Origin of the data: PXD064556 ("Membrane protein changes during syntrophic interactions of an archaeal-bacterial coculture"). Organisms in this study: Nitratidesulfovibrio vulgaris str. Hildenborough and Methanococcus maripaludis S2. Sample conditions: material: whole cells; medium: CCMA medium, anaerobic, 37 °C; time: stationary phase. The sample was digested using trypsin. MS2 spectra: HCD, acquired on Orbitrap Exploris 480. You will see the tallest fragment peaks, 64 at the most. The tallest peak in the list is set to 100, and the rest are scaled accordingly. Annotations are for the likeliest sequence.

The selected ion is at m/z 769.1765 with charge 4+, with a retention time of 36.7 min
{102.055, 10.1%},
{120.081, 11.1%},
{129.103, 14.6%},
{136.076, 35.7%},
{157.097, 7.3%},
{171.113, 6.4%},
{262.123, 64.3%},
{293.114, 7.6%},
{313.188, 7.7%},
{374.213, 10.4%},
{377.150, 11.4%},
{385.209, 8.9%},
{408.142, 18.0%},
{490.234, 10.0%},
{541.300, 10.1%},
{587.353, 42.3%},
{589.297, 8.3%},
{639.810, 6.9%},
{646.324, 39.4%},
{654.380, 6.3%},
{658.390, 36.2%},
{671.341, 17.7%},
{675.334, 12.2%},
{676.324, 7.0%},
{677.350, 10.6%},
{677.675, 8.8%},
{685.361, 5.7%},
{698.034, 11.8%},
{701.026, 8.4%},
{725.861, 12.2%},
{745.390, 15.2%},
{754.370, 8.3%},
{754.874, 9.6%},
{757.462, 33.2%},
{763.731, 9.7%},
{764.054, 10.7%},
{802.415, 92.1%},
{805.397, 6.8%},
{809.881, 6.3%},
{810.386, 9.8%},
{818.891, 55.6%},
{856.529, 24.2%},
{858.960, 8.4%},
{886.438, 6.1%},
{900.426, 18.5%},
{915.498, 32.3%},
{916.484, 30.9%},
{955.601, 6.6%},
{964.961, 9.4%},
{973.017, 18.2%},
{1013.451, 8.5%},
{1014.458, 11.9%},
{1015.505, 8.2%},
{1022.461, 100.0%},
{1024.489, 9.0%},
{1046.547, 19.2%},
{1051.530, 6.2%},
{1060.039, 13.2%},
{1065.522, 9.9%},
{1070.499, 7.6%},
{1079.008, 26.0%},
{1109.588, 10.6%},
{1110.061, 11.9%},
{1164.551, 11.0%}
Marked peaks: imm(E) 102.055; b3 374.213; y5 587.353; y6 658.390; y7 757.462; y8 856.529; y9 955.601; b19-18(2+) 1015.505; b20-17(2+) 1051.530; b20(2+) 1060.039; b21(2+) 1109.588
Likeliest peptide: M[+15.9949]LIEVAKTQEKEVGDGTTTAVVVAGELLR (60%)